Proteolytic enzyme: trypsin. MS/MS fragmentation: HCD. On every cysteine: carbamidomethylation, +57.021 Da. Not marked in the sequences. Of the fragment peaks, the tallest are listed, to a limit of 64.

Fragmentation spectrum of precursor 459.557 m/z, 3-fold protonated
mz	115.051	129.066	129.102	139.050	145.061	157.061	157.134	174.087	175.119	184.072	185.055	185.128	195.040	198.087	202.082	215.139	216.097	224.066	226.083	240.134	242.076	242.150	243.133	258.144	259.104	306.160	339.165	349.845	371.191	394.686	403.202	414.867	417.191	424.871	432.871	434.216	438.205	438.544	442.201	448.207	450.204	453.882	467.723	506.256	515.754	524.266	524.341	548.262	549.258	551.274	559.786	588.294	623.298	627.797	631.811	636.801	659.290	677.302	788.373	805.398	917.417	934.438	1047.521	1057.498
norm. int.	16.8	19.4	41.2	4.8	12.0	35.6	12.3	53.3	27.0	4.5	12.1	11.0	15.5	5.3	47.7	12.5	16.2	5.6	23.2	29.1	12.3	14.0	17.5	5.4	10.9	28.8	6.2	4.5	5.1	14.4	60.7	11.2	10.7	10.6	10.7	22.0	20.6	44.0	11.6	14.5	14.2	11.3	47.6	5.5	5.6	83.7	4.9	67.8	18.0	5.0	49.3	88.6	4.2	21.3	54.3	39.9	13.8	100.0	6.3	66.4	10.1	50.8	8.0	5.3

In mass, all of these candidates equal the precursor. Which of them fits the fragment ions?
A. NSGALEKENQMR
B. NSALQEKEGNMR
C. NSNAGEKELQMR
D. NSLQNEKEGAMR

Final answer: A, NSGALEKENQMR. Compare the matched b and y ions: 16 for A, 5 for B, 6 for C and 8 for D.

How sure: 0.99
Interpreted peaks: 175.119 is y1, 306.160 is y2, 434.216 is y3, 548.262 is y4, 677.302 is y5, 805.398 is y6, 403.202 is y6 2+, 934.438 is y7, 467.723 is y7 2+, 1047.521 is y8, 524.266 is y8 2+, 559.786 is y9 2+, 588.294 is y10 2+, 631.811 is y11 2+, 202.082 is b2, 259.104 is b3, 417.191 is y3-NH3, 659.290 is y5-H2O, 788.373 is y6-NH3, 394.686 is y6-NH3 2+, 917.417 is y7-NH3, 515.754 is y8-NH3 2+, 551.274 is y9-NH3 2+, 623.298 is y11-NH3 2+, 184.072 is b2-H2O, 185.055 is b2-NH3, 242.076 is b3-NH3, 174.087 is a2, 453.882 is precursor-NH3 3+, 129.066 is int GA, 145.061 is int SG, 157.134 is int AL-CO, 185.128 is int AL, 198.087 is int SGA-H2O, 215.139 is int LE-CO, 216.097 is int SGA, 240.134 is int EK-H2O, 242.150 is int GAL, 243.133 is int LE, 258.144 is int EK, 371.191 is int GALE